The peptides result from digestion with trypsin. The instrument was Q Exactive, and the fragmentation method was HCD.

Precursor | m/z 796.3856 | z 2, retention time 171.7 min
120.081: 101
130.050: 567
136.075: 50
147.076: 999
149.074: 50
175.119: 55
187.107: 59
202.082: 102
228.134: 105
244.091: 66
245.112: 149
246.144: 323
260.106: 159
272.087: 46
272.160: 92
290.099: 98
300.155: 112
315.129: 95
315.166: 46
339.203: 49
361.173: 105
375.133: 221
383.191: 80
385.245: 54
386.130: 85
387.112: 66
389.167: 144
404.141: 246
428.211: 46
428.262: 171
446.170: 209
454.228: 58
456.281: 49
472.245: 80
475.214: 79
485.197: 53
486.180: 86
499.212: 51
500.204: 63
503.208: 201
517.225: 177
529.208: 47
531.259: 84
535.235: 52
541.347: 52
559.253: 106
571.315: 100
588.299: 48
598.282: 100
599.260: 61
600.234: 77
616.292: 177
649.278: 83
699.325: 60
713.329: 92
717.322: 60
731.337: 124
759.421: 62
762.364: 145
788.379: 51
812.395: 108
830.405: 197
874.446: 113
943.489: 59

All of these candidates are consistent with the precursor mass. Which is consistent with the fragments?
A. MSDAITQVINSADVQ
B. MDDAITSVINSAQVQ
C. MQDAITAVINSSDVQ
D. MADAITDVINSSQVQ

MQDAITAVINSSDVQ (C). Compare the matched b and y ions: 3 for A, 2 for B, 13 for C and 3 for D.

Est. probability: 99%
Annotation: 130.050 = y_1-NH3, 147.076 = y_1, 202.082 = internal-NS, 228.134 = y_2-H2O, 244.091 = internal-QD, 246.144 = y_2, 260.106 = b_2, 272.087 = internal-SSD-H2O, 272.160 = internal-TAV, 290.099 = internal-SSD, 300.155 = internal-DAI, 315.129 = internal-QDA, 315.166 = internal-INS, 361.173 = y_3, 375.133 = b_3, 385.245 = internal-ITAV, 389.167 = internal-SSDV, 404.141 = internal-NSSD, 428.211 = internal-QDAI, 446.170 = b_4, 517.225 = y_5-H2O, 531.259 = a_5, 535.235 = y_5, 559.253 = b_5, 649.278 = y_6, 713.329 = b_7-H2O, 731.337 = b_7, 762.364 = y_7, 812.395 = b_8-H2O, 830.405 = b_8, 943.489 = b_9